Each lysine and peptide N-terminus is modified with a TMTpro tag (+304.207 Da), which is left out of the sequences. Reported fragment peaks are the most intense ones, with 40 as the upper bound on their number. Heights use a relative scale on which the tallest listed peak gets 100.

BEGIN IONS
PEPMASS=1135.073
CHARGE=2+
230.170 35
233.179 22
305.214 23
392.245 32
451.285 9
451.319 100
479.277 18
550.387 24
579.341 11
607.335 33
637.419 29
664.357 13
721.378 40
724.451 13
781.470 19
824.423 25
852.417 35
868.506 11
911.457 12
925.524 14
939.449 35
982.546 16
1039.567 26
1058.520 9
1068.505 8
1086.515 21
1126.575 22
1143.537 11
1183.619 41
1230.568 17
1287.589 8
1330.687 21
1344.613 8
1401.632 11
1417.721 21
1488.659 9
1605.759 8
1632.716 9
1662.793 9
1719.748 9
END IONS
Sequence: SSQGGMSFGSGGGSGSSVK (99%)
Modifications: only the fixed ones
Formula: C81[13C]14H155N23[15N]4O34S
Monoisotopic mass: 2268.1302 Da
Matched intensity: 90%
Backbone bonds with an ion: 18 of 18
Species: Mus musculus
Measured neutral mass: 2268.131 Da
Assignments: y_1 +K 451.319 | y_2 +V 550.387 | y_3 +S 637.419 | y_4 +S 724.451 | y_5 +G 781.470 | y_6 +S 868.506 | y_7 +G 925.524 | y_8 +G 982.546 | y_9 +G 1039.567 | y_11 +GS 1183.619 | y_12 +F 1330.687 | y_13 +S 1417.721 | y_16 +GGM 1662.793 | b_1 +S 392.245 | b_2 +S 479.277 | b_3 +Q 607.335 | b_4 +G 664.357 | b_5 +G 721.378 | b_6 +M 852.417 | b_7 +S 939.449 | b_8 +F 1086.515 | b_9 +G 1143.537 | b_10 +S 1230.568 | b_11 +G 1287.589 | b_12 +G 1344.613 | b_13 +G 1401.632 | b_14 +S 1488.659 | b_16 +GS 1632.716 | b_17 +S 1719.748 | b_8-H2O 1068.505 | a_2 451.285 | a_3 579.341 | a_6 824.423 | a_7 911.457 | a_8 1058.520 | intact tag 305.214

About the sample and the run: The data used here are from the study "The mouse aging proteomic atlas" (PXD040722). Sampled organism(s): Mus musculus. Sample details: strain: C57BL/6J; genotype: wild type; mixed in run: ages 6, 15, 24 and 30 months. Protease used: trypsin. The experiment used Orbitrap Fusion Lumos as its mass spectrometer.